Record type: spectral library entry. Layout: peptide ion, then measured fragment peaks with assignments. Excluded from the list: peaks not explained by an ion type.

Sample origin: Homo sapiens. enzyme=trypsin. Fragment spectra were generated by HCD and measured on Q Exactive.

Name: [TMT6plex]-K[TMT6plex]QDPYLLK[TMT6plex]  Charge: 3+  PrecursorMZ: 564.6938
862.559 | 28 "y5"
830.515 | 6 "b3"
765.506 | 4 "y4"
602.444 | 9 "y3"
602.363 | 4 "b6^2"
545.818 | 9 "b5^2"
489.360 | 15 "y2"
415.760 | 100 "b3^2"
376.276 | 31 "y1"
374.207 | 3 "int PYL"
358.247 | 5 "b2^2"
261.123 | 4 "int PY"
233.129 | 3 "int PY-28"
230.170 | 34 "cleaved tag"
Probability: 99%